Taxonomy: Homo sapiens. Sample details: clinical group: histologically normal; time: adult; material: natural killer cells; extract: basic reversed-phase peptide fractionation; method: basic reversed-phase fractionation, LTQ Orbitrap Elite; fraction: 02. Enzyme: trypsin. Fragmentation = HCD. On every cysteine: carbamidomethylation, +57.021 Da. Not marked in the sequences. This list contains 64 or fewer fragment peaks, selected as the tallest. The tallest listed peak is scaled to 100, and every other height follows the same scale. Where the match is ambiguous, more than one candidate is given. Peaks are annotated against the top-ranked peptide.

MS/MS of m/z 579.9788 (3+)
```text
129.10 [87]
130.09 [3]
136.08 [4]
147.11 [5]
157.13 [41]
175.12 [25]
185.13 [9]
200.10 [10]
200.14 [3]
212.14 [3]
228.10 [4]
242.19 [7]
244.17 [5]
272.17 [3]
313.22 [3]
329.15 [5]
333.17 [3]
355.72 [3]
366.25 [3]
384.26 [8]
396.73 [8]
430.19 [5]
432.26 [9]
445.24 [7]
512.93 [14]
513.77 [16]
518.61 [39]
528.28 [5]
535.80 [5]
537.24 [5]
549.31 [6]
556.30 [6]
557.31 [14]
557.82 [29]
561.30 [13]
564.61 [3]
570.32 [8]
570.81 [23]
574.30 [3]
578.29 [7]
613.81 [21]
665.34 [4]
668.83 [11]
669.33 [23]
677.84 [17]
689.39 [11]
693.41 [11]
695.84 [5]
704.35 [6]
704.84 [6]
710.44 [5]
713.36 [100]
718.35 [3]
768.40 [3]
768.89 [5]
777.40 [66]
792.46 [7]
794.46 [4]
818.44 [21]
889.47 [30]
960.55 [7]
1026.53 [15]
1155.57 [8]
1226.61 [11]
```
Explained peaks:
175.12: y1
432.26: y3
561.30: y4
689.39: y5
818.44: y6
889.47: y7
445.24: y7²⁺
1026.53: y8
513.77: y8²⁺
1155.57: y9
578.29: y9²⁺
1226.61: y10
613.81: y10²⁺
677.84: y11²⁺
713.36: y12²⁺
777.40: y13²⁺
518.61: y13³⁺
556.30: y14³⁺
185.13: b2
313.22: b3
384.26: b4
668.83: y11-H2O²⁺
669.33: y11-NH3²⁺
704.35: y12-H2O²⁺
704.84: y12-NH3²⁺
768.40: y13-H2O²⁺
768.89: y13-NH3²⁺
366.25: b4-H2O
157.13: a2
200.10: int AQ
200.14: int KA
242.19: int LK
329.15: int QAE
Shortlist:
1) ALKAQAEHAEKEKER	99%
Formula: C73H124N24O25 | Monoisotopic mass: 1736.9169 Da | Precursor mass error: -1.4 ppm | Protein match: Bromodomain-containing protein 4 (BRD4, O60885) | Species: Homo sapiens | Precursor neutral mass: 1736.915 Da | Order not fixed by the main ion series: K13-E14